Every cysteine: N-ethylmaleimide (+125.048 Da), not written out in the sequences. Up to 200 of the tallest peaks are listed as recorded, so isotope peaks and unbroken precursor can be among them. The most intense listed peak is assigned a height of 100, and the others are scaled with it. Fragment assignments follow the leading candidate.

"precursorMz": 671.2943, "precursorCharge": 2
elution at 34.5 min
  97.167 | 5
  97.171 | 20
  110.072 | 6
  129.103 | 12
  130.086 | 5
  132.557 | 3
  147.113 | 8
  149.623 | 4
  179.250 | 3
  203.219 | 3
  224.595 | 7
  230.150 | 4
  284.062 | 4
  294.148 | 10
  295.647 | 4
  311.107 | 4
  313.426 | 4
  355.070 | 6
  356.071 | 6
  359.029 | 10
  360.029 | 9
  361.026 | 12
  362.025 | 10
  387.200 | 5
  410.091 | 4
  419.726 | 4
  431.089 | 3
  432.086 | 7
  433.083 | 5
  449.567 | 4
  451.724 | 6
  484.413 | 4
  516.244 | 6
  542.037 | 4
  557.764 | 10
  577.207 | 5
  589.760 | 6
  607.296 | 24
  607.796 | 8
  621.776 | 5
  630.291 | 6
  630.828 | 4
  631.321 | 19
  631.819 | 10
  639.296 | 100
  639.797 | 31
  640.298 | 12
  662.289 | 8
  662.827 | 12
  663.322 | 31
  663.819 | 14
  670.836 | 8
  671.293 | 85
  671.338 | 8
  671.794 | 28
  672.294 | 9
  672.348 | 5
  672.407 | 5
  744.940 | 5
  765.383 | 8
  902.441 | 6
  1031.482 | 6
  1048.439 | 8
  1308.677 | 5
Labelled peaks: 147.113: y1 +K, 294.148: y2 +M[Oxidation], 765.383: y7, 902.441: y8 +H, 451.724: y8^2, 1031.482: y9 +E, 516.244: y9^2, 589.760: y10^2 +M[Oxidation], 311.107: b2 +YM[Oxidation], 577.207: b4 +EH, 1048.439: b9, 129.103: y1-H2O, 130.086: y1-NH3, 230.150: y2-CH4SO, 419.726: y8-CH4SO^2, 557.764: y10-CH4SO^2, 639.296: prec-CH4SO^2, 662.289: prec-H2O^2, 671.293: prec^2, 110.072: immonium H, 639.797: prec-CH4SO^2 iso1, 640.298: prec-CH4SO^2 iso2, 671.794: prec^2 iso1, 672.294: prec^2 iso2
Likeliest peptide: YM[Oxidation]EHGETLAM[Oxidation]K
Confidence: secure, 99%
Could also be: n/a
Modified residues: oxidation on M2 and oxidation on M10 | Molecular formula: C56H88N14O20S2 | Calculated mass: 1340.5741 Da | Precursor error: -0.0 ppm | Bonds covered: 6 of 10 | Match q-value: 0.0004 | Precursor neutral mass: 1340.574 Da | Order not shown by the fragments: G5-A9

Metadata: Source organism: Drosophila melanogaster. Sample details: strain: S2R+; material: cells; genotype: control knockdown (lacZ dsRNA). Protein digestion was performed with trypsin. Measured on Q Exactive Plus (HCD).